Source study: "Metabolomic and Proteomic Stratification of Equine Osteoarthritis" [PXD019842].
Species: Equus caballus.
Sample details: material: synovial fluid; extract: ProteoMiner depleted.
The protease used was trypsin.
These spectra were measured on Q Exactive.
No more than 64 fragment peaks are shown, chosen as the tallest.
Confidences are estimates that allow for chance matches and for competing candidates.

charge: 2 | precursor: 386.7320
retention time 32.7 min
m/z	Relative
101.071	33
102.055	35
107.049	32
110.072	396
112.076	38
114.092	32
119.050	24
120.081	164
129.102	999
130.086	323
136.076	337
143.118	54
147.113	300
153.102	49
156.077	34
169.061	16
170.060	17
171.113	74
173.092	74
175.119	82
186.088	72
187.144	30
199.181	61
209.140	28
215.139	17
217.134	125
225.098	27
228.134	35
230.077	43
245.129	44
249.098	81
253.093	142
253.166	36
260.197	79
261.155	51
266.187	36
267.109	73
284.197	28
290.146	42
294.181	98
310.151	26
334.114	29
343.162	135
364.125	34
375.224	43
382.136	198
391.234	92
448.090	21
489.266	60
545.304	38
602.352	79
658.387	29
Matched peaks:
mz,ion
147.113,y1
260.197,y2
375.224,y3
489.266,y4
602.352,y5
171.113,b2
284.197,b3
129.102,y1-H2O
130.086,y1-NH3
153.102,b2-H2O
266.187,b3-H2O
143.118,a2
343.162,internal LND
Call: IGLNDLK - 0.50; or IGLNDIK - 0.50
These differ only by I and L, which have the same mass.